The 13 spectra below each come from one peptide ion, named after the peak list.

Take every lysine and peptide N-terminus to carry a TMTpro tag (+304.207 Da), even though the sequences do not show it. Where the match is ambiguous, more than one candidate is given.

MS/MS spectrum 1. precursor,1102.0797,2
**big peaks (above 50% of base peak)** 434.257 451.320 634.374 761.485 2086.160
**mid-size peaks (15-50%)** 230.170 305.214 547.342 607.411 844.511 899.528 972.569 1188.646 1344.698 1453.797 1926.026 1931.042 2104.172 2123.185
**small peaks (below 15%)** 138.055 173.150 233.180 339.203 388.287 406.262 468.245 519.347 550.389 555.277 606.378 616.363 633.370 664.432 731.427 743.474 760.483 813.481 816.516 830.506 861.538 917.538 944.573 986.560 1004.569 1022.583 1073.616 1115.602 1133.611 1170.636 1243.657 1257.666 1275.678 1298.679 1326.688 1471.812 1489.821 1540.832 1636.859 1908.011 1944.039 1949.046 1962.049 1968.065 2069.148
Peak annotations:
- y5, 761.485
- b3, 634.374
- y1, 451.320
- b1, 434.257
- b2, 547.342
- b5, 844.511
- b6, 972.569
- b10-H3PO4, 1344.698
- y3, 607.411
- b8, 1188.646
- intact tag, 305.214
- y6-H3PO4, 830.506
- b3-H2O, 616.363
- a3, 606.378
- y2, 550.389
- y4, 664.432
- a1, 406.262
- y7-H3PO4, 917.538
- a5, 816.516
- a2, 519.347
- internal-PLQ, 339.203
- internal-PLQES, 555.277
- a6, 944.573
- b8-H2O, 1170.636
- y12-H3PO4, 1471.812
- internal-PLQE, 468.245
- b4, 731.427
- y9-H3PO4, 1133.611
- y8-H3PO4, 1004.569
- b9, 1275.678
- b9-H2O, 1257.666
Call: ELSPLQESSS[Phospho]PGGVK
Assignment confidence: very strong
Mods: phosphorylation on S10
Monoisotopic mass: 2202.1430 Da
Observed mass: 2202.145 Da

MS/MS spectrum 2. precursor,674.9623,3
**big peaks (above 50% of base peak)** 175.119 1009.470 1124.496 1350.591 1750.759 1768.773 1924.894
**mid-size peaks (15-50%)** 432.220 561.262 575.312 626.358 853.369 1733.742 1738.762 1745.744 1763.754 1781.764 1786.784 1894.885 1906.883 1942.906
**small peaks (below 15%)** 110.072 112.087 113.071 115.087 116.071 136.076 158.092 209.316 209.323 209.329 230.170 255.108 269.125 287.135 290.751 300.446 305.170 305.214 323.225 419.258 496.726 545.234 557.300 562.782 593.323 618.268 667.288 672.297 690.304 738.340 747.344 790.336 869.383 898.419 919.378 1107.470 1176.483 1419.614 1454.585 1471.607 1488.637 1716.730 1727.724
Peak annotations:
- y10, 1350.591
- y1, 175.119
- y7, 1009.470
- y8, 1124.496
- b3-H3PO4, 575.312
- y6, 853.369
- y3, 432.220
- y4, 561.262
- b1, 419.258
- y5, 690.304
- y1-NH3, 158.092
- R-NH3 immonium, 112.087
- y8-NH3, 1107.470
- Y immonium, 136.076
- y11-H3PO4, 1419.614
- b8 2+, 667.288
- y7-NH3 2+, 496.726
- intact tag, 305.214
- b10-H3PO4 2+, 747.344
- y2-NH3, 287.135
- y9-H2O 2+, 618.268
- y5-H2O, 672.297
- internal-PEDRYE, 790.336
Call: NSS[Phospho]PEDRYEEQER
Assignment confidence: strong
Competing matches: NS[Phospho]SPEDRYEEQER [very weak]
The peaks do not settle the modification site.
Mods: phosphorylation on S3
Monoisotopic mass: 2021.8652 Da
Observed mass: 2021.865 Da

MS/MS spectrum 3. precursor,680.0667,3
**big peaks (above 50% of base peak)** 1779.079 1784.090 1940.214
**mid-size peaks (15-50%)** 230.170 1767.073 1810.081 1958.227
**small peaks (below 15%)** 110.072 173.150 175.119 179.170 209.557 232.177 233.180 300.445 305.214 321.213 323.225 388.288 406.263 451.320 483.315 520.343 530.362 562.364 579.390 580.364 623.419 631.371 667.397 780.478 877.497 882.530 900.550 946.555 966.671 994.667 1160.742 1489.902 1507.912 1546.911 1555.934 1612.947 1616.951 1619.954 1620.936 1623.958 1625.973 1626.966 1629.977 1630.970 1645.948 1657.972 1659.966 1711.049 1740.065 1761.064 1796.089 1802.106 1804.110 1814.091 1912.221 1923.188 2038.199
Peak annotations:
- intact tag, 305.214
- y1, 451.320
- b5-H3PO4, 1160.742
- precursor, 2038.199
- b3, 994.667
- a3, 966.671
- y6-H3PO4, 946.555
- b8-H3PO4, 1489.902
- b1, 406.263
- b2, 562.364
- y3, 667.397
- y2, 580.364
- y4, 780.478
Call: TRKPS[Phospho]LSEK
Assignment confidence: strong
Mods: phosphorylation on S5
Monoisotopic mass: 2037.1805 Da
Observed mass: 2037.178 Da

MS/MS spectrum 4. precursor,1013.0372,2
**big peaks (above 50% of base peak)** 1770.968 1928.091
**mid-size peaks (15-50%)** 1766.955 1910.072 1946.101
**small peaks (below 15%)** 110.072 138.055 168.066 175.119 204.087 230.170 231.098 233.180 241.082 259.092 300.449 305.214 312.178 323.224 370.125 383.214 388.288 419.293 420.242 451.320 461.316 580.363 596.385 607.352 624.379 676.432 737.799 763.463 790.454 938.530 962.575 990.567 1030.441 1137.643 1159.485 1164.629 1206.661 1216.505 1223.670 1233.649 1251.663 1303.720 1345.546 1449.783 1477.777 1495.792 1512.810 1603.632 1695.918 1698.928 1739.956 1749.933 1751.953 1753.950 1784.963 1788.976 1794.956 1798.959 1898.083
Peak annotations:
- y1, 451.320
- y3, 676.432
- b1, 461.316
- intact tag, 305.214
- b4-H3PO4, 790.454
- a2, 596.385
- b2, 624.379
- b9-H3PO4, 1251.663
- y4, 763.463
- y10-H3PO4, 1303.720
- y8, 1137.643
- y9-H3PO4, 1206.661
- b2-NH3, 607.352
- b6-H3PO4, 990.567
- b8-H3PO4, 1164.629
Call: RYPS[Phospho]SISSSPQK
Assignment confidence: strong
Mods: phosphorylation on S4
Monoisotopic mass: 2024.0589 Da
Observed mass: 2024.060 Da

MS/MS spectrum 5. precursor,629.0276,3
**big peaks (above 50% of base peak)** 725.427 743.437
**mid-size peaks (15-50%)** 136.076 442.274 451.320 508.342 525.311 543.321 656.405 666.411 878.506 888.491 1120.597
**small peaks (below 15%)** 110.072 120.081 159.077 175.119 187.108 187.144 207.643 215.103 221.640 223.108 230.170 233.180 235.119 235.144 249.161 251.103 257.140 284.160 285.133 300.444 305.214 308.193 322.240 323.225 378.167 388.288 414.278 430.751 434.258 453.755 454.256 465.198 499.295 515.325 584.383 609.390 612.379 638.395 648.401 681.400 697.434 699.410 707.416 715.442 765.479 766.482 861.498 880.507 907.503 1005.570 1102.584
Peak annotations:
- b4-H2O, 725.427
- b4, 743.437
- b2, 543.321
- y4, 666.411
- y2, 508.342
- b3, 656.405
- b7, 1120.597
- b5-H2O, 888.491
- Y immonium, 136.076
- b1, 442.274
- b2-H2O, 525.311
- y1, 451.320
- y3, 609.390
- y4-H2O, 648.401
- b3-H2O, 638.395
- H immonium, 110.072
- intact tag, 305.214
- y6, 880.507
- internal-SY, 251.103
- internal-SY-CO, 223.108
- internal-VD-CO, 187.108
- b1 2+, 221.640
- a1, 414.278
- b6, 1005.570
- a2, 515.325
- internal-YVD, 378.167
- b7-H2O, 1102.584
- b5 2+ M+1, 454.256
- b5 2+, 453.755
- internal-SYVD, 465.198
- a4, 715.442
- internal-VD, 215.103
- y5, 765.479
- internal-GT, 159.077
Call: HTLSYVDVGTGK
Assignment confidence: very strong
Mods: only the fixed ones
Monoisotopic mass: 1884.0602 Da
Observed mass: 1884.061 Da

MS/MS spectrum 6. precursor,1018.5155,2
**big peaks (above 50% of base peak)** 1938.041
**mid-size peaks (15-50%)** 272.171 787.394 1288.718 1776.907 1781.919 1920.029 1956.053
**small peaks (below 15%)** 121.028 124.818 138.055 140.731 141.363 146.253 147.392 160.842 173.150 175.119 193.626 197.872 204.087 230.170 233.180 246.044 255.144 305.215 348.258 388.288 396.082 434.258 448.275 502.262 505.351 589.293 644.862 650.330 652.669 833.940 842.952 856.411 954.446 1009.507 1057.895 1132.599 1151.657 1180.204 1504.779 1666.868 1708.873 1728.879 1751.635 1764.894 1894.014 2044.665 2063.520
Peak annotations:
- y2, 272.171
- y7, 787.394
- y9-H3PO4, 1288.718
- b5-H3PO4, 1151.657
- y1, 175.119
- b3, 650.330
- y9-H3PO4 2+, 644.862
- b1, 434.258
- intact tag, 305.215
- y5, 589.293
- precursor-H2O 2+, 1009.507
- b10-H3PO4, 1666.868
- b10-H3PO4 2+, 833.940
- y4, 502.262
- y2-NH3, 255.144
- y8-H3PO4, 856.411
- y11-H3PO4, 1504.779
Call: ETDKS[Phospho]PTSTEPR
Assignment confidence: very strong
Mods: phosphorylation on S5
Monoisotopic mass: 2035.0120 Da
Observed mass: 2035.016 Da

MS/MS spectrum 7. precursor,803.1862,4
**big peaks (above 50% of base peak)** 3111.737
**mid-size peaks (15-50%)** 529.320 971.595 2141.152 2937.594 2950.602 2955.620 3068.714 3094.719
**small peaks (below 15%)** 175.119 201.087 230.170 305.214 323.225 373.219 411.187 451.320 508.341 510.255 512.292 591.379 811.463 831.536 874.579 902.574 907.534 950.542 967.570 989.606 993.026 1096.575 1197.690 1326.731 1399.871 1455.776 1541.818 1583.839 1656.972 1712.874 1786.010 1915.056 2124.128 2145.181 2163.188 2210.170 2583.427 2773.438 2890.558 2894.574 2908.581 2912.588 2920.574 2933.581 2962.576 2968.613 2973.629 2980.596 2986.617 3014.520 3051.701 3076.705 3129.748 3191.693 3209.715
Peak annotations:
- b7-H3PO4, 971.595
- y15, 2141.152
- y4, 529.320
- y3, 373.219
- precursor, 3209.715
- b18-H3PO4, 2583.427
- y1, 175.119
- y9, 1399.871
- y8, 967.570
- y13, 1915.056
- b14-H3PO4, 2145.181
- b13-H3PO4, 1712.874
- y15-NH3, 2124.128
- b10-H3PO4, 1326.731
- b11-H3PO4, 1455.776
- y11, 1656.972
- y12, 1786.010
- a6, 874.579
- b9-H3PO4, 1197.690
- y16-H3PO4, 2210.170
- intact tag, 305.214
- b6, 902.574
- b12-H3PO4, 1583.839
- b5, 831.536
- y4-NH3, 512.292
- y8-NH3, 950.542
Call: RILGSAS[Phospho]PEEEQEKPILDRPTR
Assignment confidence: very strong
Mods: phosphorylation on S7
Monoisotopic mass: 3208.7102 Da
Observed mass: 3208.716 Da

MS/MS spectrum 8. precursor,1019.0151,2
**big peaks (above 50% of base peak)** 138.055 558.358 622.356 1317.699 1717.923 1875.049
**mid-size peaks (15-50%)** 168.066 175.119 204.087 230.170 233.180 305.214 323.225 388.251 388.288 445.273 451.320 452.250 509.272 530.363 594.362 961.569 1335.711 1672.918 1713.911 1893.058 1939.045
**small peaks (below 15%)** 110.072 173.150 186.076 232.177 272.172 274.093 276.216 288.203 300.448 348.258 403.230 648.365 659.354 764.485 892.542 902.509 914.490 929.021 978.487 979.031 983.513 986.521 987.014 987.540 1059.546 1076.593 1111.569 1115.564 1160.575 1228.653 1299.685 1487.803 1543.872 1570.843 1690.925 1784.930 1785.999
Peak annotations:
- y10-H3PO4, 1317.699
- b3-CH4SO, 558.358
- b3, 622.356
- intact tag, 305.214
- a3, 594.362
- b2-CH4SO, 445.273
- b2, 509.272
- y6-H3PO4, 961.569
- b1, 452.250
- b7-CH4SO, 914.490
- y12-H3PO4, 1487.803
- precursor-CH4SO 2+, 987.014
- y5, 892.542
- y4, 764.485
- y7-H3PO4, 1076.593
- y6, 1059.546
- b7, 978.487
- y10-H3PO4 2+, 659.354
Call: M[Oxidation]GLPGSDS[Phospho]QKELA
Assignment confidence: very strong
Mods: oxidation on M1 and phosphorylation on S8
Monoisotopic mass: 2036.0147 Da
Observed mass: 2036.016 Da

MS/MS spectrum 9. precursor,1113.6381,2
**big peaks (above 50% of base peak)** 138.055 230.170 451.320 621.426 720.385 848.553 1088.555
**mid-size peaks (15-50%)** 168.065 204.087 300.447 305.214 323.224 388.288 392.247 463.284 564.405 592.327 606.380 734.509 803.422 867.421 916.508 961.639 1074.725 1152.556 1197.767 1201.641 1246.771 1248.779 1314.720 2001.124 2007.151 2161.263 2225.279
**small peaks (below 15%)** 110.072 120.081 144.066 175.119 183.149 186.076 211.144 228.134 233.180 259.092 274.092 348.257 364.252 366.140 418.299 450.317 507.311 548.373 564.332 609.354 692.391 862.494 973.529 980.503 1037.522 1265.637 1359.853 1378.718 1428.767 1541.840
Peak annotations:
- y1, 451.320
- y3, 621.426
- y5, 848.553
- b8-CH4SO, 1088.555
- b4, 720.385
- intact tag, 305.214
- b5-CH4SO, 803.422
- b3, 592.327
- b1, 392.247
- y4, 734.509
- y6, 961.639
- b2, 463.284
- y9, 1246.771
- b8, 1152.556
- b6-CH4SO, 916.508
- b9-CH4SO, 1201.641
- y2, 564.405
- b5, 867.421
- b10-CH4SO, 1314.720
- y7, 1074.725
- b6, 980.503
- b12-CH4SO, 1541.840
- b9, 1265.637
- a4, 692.391
- b11-CH4SO, 1428.767
- y10, 1359.853
- b10, 1378.718
- b7, 1037.522
- a1, 364.252
- b7-CH4SO, 973.529
- a3, 564.332
- internal-IN, 228.134
Call: SAEQM[Oxidation]IGDIINLGLK
Assignment confidence: very strong
Mods: oxidation on M5
Monoisotopic mass: 2225.2587 Da
Observed mass: 2225.262 Da

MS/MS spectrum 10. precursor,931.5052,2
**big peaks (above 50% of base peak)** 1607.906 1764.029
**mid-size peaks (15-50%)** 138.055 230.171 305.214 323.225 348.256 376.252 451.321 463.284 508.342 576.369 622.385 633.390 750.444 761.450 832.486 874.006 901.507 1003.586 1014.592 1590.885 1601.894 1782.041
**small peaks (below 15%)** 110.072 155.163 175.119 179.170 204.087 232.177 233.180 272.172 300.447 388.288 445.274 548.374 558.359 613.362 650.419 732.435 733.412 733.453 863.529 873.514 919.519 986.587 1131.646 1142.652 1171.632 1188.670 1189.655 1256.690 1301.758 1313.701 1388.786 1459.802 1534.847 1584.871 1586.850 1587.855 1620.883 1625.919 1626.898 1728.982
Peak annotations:
- b1, 376.252
- b5, 761.450
- y2, 508.342
- b2, 463.284
- y3, 622.385
- intact tag, 305.214
- b3, 576.369
- b7-H3PO4, 901.507
- y4, 750.444
- b6, 832.486
- y1, 451.321
- y7-H3PO4, 1003.586
- b8-H3PO4, 1014.592
- b4, 633.390
- a1, 348.256
- y9-H3PO4, 1188.670
- y5, 863.529
- a3, 548.374
- b9-H3PO4, 1142.652
- y4-NH3, 733.412
- b2-H2O, 445.274
- y11-H3PO4, 1388.786
- b10-H3PO4, 1256.690
- b3-H2O, 558.359
- y10-H3PO4, 1301.758
- y4-H2O, 732.435
- y8-H3PO4, 1131.646
- a5, 733.453
Call: ASLGQAS[Phospho]IQNGK
Assignment confidence: very strong
Mods: phosphorylation on S7
Monoisotopic mass: 1860.9956 Da
Observed mass: 1860.996 Da

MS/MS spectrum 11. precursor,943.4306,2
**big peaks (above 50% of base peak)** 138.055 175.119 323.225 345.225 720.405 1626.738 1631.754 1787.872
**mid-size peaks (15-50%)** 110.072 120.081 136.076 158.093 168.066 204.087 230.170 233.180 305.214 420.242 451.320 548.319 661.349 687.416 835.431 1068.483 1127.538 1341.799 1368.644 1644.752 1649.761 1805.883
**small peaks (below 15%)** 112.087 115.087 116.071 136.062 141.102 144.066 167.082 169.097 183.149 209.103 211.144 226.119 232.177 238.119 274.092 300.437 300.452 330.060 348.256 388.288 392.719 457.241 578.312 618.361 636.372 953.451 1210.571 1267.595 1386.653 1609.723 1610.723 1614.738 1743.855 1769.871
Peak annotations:
- y6, 720.405
- y1, 175.119
- y3, 345.225
- y12-H3PO4, 1368.644
- intact tag, 305.214
- y9, 1127.538
- b1, 420.242
- b7-H3PO4, 1068.483
- Y immonium, 136.076
- F immonium, 120.081
- y7, 835.431
- b4-H3PO4, 661.349
- y1-NH3, 158.093
- y11-H3PO4, 1267.595
- y10-H3PO4, 1210.571
- R-NH3 immonium, 112.087
- b3, 578.312
- b6-H3PO4, 953.451
- y4-NH3, 457.241
Call: DTGT[Phospho]YEDFVEGLR
Assignment confidence: very strong
Mods: phosphorylation on T4
Monoisotopic mass: 1884.8467 Da
Observed mass: 1884.847 Da

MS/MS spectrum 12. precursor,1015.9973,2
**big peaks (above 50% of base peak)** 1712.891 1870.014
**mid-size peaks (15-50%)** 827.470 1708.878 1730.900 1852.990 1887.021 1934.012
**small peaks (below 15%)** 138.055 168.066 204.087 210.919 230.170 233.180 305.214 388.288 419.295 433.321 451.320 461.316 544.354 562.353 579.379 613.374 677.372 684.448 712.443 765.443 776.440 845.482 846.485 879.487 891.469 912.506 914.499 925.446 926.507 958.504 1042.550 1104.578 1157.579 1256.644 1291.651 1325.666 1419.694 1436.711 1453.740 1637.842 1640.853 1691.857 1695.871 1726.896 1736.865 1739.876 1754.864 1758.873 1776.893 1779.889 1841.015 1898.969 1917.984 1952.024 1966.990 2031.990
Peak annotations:
- y6, 1042.550
- y1, 451.320
- intact tag, 305.214
- b1, 461.316
- y2, 579.379
- b5-H3PO4, 891.469
- y4, 765.443
- b3-H3PO4, 677.372
- a1, 433.321
- y7, 1157.579
- y5, 879.487
- y8, 1256.644
- y9-H3PO4, 1325.666
- b2-CH4SO, 544.354
- b4-H3PO4, 776.440
- b5-CH4SO, 925.446
- y2-NH3, 562.353
Call: RM[Oxidation]S[Phospho]VDYNGEQK
Assignment confidence: strong
Mods: oxidation on M2 and phosphorylation on S3
Monoisotopic mass: 2029.9789 Da
Observed mass: 2029.980 Da

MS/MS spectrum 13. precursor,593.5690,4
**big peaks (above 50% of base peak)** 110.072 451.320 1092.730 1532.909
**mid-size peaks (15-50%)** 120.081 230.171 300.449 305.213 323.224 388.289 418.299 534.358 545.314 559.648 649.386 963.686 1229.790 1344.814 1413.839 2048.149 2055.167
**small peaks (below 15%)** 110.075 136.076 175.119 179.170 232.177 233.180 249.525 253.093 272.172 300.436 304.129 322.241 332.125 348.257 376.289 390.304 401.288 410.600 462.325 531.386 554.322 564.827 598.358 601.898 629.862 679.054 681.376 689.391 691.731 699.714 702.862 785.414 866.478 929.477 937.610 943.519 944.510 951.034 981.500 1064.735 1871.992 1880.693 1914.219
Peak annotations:
- b4, 1092.730
- H immonium, 110.072
- y1, 451.320
- intact tag, 305.213
- b3, 963.686
- b6, 1344.814
- b7-H3PO4, 1413.839
- y2-CH4SO, 534.358
- y3-CH4SO, 649.386
- b5, 1229.790
- b1, 418.299
- F immonium, 120.081
- a4, 1064.735
- y2, 598.358
- y5-H3PO4, 929.477
- internal-HD, 253.093
- b2, 531.386
- b5 3+, 410.600
- a1, 390.304
Call: ILKEHDS[Phospho]FDM[Oxidation]K
Assignment confidence: very strong
Mods: phosphorylation on S7 and oxidation on M10
Monoisotopic mass: 2370.2476 Da
Observed mass: 2370.247 Da

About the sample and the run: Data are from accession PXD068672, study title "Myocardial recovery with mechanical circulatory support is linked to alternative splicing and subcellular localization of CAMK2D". Source species: Homo sapiens. The study looks for molecular signatures of myocardial recovery after left ventricular assist device (LVAD) support in heart failure. Paired pre- and post-LVAD left ventricular samples from responders and non-responders, plus non-failing control hearts, were profiled by TMTpro quantitative proteomics and phosphoproteomics. The proteins had been digested by trypsin. The measurements were made on Q Exactive HF-X. Fragment m/z values are singly charged equivalents where a charge could be assigned, and as recorded otherwise.